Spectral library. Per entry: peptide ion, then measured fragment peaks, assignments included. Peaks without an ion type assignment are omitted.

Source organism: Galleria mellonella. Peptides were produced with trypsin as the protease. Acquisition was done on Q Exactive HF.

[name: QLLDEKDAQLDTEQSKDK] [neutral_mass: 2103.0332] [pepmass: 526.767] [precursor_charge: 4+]
# mz	Intensity (%)	Ion
835.420	100	y7
477.270	98	y4
605.327	92	y5
950.448	91	y8
452.249	82	b4-H2O
588.293	80	y5-NH3
214.156	67	a2
262.140	67	y2
229.119	58	LD internal
734.372	54	y6
418.213	51	y7++
201.123	50	LD-CO internal
583.944	41	y15+++
224.140	39	b2-H2O
689.327	38	y12++
217.082	36	DT internal
475.728	35	y8++
1063.537	35	y9
225.124	34	b2-NH3
587.319	34	y5-H2O
242.150	33	b2
716.360	32	y6-H2O
488.200	29	DEKD internal
390.235	28	y3
//
Probability: 99%

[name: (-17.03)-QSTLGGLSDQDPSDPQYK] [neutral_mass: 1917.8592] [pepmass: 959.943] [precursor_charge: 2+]
# mz	Intensity (%)	Ion
535.289	100	y4
834.402	66	y7
527.247	47	b6
1279.546	27	y11
470.225	26	b5
949.429	20	y8
413.204	18	b4
226.120	13	PQ internal
310.177	13	y2
385.208	12	a4
1506.671	11	y14
509.237	10	b6-H2O
1077.485	9	y9
389.183	8	PQY internal
446.153	7	SDQD internal
300.120	7	b3
499.251	6	a6
650.313	6	y5
640.331	5	b7
395.195	5	b4-H2O
315.166	5	GGLS internal
612.338	5	a7
688.295	4	PSDPQY internal
//
Probability: 99%

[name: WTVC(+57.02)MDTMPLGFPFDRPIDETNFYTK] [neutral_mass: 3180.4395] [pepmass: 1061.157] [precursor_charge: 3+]
# mz	Intensity (%)	Ion
1079.540	100	y18++ isotope
1079.039	69	y18++
270.124	52	b2-H2O
288.135	27	b2
369.193	26	b3-H2O
1195.584	23	y20++ isotope
1145.060	23	y19++ isotope
248.161	23	y2
411.224	22	y3
1743.842	22	y14 isotope
871.924	22	y14++
1398.134	20	y23++
902.428	19	y7
407.105	19	C(+57.02)MD internal
1742.841	18	y14
1383.696	17	y11
1252.608	16	y21++
1318.126	16	y22++
1195.089	14	y20++
260.107	14	VC(+57.02) internal
1144.557	13	y19++
2157.082	12	y18
973.969	12	y16++
1070.530	11	y18-NH3++
260.140	11	a2
508.153	10	C(+57.02)MDT internal
348.124	10	MDT internal
268.166	10	PLG internal
415.235	8	PLGF internal
292.079	8	C(+57.02)M internal
1447.668	8	y24++
361.154	7	TVC(+57.02) internal
//
Probability: 99%

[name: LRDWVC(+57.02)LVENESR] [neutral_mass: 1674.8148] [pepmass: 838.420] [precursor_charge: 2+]
# mz	Intensity (%)	Ion
262.151	100	y2
830.407	59	b6
385.220	43	b3
505.238	43	y4
253.167	42	b2-NH3
1006.463	35	y8
829.912	25	prec-NH3++
368.193	25	b3-NH3
270.193	23	b2
733.347	18	y6
846.437	17	y7
634.283	16	y5
670.367	14	b5
1105.538	14	y9
245.125	12	y2-NH3
//
Probability: 99%